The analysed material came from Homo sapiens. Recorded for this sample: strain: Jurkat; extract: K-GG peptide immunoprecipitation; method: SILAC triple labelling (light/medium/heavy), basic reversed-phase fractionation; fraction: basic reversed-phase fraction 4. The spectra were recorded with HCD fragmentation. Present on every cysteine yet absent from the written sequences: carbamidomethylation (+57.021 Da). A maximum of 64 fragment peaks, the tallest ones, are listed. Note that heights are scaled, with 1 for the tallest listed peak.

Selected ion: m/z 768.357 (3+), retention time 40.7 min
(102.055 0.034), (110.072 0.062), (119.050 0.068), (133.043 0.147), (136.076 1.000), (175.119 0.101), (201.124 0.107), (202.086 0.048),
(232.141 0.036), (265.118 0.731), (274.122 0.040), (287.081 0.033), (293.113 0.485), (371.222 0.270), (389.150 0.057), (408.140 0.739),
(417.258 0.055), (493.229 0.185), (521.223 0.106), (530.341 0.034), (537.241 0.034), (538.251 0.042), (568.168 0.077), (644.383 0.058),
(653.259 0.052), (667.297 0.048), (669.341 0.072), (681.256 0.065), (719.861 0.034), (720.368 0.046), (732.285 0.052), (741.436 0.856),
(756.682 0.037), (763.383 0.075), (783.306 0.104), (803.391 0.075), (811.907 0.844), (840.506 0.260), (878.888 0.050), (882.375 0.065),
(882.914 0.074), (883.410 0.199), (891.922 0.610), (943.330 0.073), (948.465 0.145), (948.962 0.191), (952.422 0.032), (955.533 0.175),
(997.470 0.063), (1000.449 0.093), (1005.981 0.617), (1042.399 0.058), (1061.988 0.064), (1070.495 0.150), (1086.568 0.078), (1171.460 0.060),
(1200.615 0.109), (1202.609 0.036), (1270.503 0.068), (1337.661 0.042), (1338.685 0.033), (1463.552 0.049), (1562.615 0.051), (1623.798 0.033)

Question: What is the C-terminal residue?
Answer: N (asparagine).

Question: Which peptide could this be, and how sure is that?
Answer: {"YEDICPSTHNMDVPNIKRN": 0.99}

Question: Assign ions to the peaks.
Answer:
mz,ion
102.055,imm(E)
110.072,imm(H)
133.043,imm(C(cam))
136.076,imm(Y)
265.118,a(2)
274.122,internal-IC
293.113,b(2)
371.222,y(6)++
389.150,internal-DIC
408.140,b(3)
417.258,y(3)
493.229,a(4)
521.223,b(4)
530.341,y(4)
537.241,internal-PSTHN
644.383,y(5)
653.259,a(5)
669.341,y(11)++
681.256,b(5)
719.861,y(12)++
720.368,y(12)++ 13C
732.285,b(12)++
741.436,y(6)
763.383,y(13)++
803.391,y(14)-NH3++
811.907,y(14)++
840.506,y(7)
882.914,y(15)-H2O++
883.410,y(15)-NH3++
891.922,y(15)++
948.465,y(16)++
948.962,y(16)++ 13C
955.533,y(8)
997.470,y(17)-NH3++
1005.981,y(17)++
1061.988,y(18)-NH3++
1070.495,y(18)++
1086.568,y(9)
1200.615,y(10)
1463.552,b(12)
1562.615,b(13)

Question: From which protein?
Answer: Eukaryotic translation initiation factor 5A-1 (EIF5A, P63241), residues 69 to 87; number of other genes with the same peptide: 2.